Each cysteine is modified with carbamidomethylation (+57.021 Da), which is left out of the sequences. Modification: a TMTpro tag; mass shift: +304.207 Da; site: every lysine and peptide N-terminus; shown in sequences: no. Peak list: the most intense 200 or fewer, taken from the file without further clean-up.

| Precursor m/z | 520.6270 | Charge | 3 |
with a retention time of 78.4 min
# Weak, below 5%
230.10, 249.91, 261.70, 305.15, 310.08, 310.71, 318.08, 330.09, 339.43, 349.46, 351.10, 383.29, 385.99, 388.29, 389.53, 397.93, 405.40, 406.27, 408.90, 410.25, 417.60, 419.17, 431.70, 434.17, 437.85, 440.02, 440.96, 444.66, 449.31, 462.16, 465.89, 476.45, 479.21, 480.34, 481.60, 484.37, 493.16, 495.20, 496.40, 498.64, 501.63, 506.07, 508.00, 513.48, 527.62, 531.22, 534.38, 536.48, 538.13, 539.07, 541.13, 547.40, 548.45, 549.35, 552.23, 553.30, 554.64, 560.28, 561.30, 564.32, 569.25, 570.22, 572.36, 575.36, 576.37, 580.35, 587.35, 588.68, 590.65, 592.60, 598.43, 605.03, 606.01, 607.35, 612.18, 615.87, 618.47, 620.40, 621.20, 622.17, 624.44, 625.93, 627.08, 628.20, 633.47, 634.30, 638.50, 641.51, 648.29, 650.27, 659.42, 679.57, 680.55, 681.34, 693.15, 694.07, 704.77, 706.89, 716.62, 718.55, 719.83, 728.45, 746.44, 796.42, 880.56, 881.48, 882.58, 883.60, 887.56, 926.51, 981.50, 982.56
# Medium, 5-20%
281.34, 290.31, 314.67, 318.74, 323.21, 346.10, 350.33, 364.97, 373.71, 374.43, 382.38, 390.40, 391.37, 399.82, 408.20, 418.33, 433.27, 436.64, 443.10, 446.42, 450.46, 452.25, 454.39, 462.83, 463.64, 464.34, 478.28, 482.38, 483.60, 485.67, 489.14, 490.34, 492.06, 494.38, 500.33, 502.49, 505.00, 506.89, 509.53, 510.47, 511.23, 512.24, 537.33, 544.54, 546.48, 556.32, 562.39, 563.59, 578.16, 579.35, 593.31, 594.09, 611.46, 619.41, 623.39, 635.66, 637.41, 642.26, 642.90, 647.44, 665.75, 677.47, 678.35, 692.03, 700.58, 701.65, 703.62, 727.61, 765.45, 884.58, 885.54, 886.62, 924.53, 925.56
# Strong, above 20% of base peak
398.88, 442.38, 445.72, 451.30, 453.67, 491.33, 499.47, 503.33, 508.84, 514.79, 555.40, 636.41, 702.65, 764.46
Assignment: LASTSCGQK (very high, 99%)
PTMs: only the fixed ones; Matched intensity: 35%; Protein match: Transforming acidic coiled-coil-containing protein 1 (TACC1, O75410); Position in protein: 509-517; Organism: Homo sapiens; Observed mass: 1558.859 Da; Order taken from the database: A2-S3
Fragment matches:
  451.30 y(1)
  514.79 parent-H2O+++
  555.40 b(8)++
  453.67 b(6)-H2O++
  398.88 y(4)++
  764.46 b(5)
  636.41 y(3)
  491.33 b(7)++
  442.38 y(5)++
  452.25 y(1) isotope
  546.48 b(8)-H2O++
  677.47 b(4)
  462.83 b(6)++
  579.35 y(2)
  924.53 b(6)
  619.41 y(3)-NH3
  290.31 y(2)++
  637.41 y(3) isotope
  765.45 b(5) isotope
  390.40 a(1) or y(4)-NH3++
  418.33 b(1)
  678.35 b(4) isotope
  925.56 b(6) isotope
  580.35 y(2) isotope
  981.50 b(7)
  576.37 b(3)
  796.42 y(4)
  620.40 y(3)-NH3 isotope
  982.56 b(7) isotope
  419.17 b(1) isotope

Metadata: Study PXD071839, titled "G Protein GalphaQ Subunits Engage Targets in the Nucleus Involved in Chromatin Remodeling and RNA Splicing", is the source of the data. The sample was sourced from Homo sapiens. Recorded for this sample: strain: HEK293A; material: cells; extract: streptavidin pulldown of biotinylated proteins; multiplexed conditions: Galphaq(Q209L)-TurboID, Galphaq(wild type)-TurboID, TurboID-CaaX control. The enzyme used for digestion was trypsin. Instrument: Orbitrap Fusion, CID. Fragments were measured at unit resolution, so match them within 0.5 m/z.